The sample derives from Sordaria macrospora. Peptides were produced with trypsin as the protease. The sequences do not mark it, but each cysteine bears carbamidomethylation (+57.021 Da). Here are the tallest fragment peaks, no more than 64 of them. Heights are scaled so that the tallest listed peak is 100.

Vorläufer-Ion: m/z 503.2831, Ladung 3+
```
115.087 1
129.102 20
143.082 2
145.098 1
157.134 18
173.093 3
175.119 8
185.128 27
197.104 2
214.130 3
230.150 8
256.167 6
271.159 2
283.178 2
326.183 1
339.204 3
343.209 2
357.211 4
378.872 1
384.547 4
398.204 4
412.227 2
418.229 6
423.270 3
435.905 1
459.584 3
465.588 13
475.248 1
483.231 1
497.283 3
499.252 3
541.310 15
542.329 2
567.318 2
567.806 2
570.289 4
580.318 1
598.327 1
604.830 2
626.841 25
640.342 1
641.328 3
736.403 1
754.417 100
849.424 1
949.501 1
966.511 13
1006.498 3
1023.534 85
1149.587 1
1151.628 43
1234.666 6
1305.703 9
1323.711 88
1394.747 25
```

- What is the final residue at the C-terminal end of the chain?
  Arginine (R).

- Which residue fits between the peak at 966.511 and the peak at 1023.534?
  The observed gap, 57.023, agrees with the residue mass of glycine (G), 57.021.

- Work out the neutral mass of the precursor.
  Neutral mass = 3 × (m/z − 1.00728) = 1506.827 Da.

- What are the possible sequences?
  LAATKGPDGRPTPAR
Reliability: firm, 99%
Next best: n/a

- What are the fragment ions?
  int(AA-CO) at 115.087, int(AA) at 143.082, int(AT-CO) at 145.098, a2 at 157.134, int(AT) at 173.093, y1 at 175.119, b2 at 185.128, int(GR) at 214.130, int(TK) at 230.150, b3 at 256.167, y5^2 at 271.159, int(KGP) at 283.178, y3-NH3 at 326.183, b4-H2O at 339.204, y3 at 343.209, b4 at 357.211, int(KGPD) at 398.204, int(GRPT) at 412.227, y12^3 at 418.229, y14^3 at 465.588, y9-NH3^2 at 475.248, parent-H2O^3 at 497.283, y5 at 541.310, b6 at 542.329, y11-H2O^2 at 567.318, y11-NH3^2 at 567.806, y12^2 at 626.841, b8-H2O at 736.403, parent^2 at 754.417, y9 at 966.511, y10-NH3 at 1006.498, y10 at 1023.534, y11 at 1151.628, y12-H2O at 1234.666, y13-H2O at 1305.703, y13 at 1323.711, y14 at 1394.747